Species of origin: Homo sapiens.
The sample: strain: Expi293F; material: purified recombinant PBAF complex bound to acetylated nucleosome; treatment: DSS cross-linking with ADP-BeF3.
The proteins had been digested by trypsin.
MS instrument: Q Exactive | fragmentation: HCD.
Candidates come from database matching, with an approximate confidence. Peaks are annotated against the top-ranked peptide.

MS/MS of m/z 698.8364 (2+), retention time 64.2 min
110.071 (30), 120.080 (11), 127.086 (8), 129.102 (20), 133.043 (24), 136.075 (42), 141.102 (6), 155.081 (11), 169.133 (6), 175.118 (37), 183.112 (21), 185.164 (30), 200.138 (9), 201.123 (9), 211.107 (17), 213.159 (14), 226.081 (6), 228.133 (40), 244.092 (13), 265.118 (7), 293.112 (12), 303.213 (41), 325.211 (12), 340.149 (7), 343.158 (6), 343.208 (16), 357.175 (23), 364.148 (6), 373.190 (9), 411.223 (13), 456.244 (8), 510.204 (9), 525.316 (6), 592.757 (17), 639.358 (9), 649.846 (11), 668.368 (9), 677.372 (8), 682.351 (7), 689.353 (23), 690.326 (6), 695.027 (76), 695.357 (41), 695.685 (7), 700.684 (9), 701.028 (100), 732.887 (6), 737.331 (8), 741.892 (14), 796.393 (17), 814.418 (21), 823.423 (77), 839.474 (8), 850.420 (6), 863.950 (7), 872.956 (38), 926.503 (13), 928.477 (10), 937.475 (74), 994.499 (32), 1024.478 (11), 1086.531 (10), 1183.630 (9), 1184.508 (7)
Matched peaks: y1 +R (175.12), y3 +PA (343.21), y4 +S[+79.9663] (510.20), y6 +NL (737.33), y7 +L (850.42), y9 +SS (1024.48), y10 +C[+57.0215] (1184.51), y10(2+) (592.76), b2 +VL (213.16), b3 +C[+57.0215] (373.19), y5-H3PO4 (525.32), y6-H3PO4 (639.36), y8-H3PO4 (839.47), y9-H3PO4 (926.50), y10-H3PO4 (1086.53), a2 (185.16), prec-H3PO4(2+) (649.85), prec-NH3(2+) (690.33), imm. C(cam) (133.04)
Top hit: VLC[+57.0215]SSLNLS[+79.9663]PAR (99%)
Mods: carbamidomethylation on C3 and phosphorylation on S9 | Molecular formula: C55H98N17O21PS | Bond coverage: 7 of 11 | From protein: Transcriptional adapter 2-beta (TADA2B, Q86TJ2) | Location: 357-368 | Precursor neutral mass: 1395.658 Da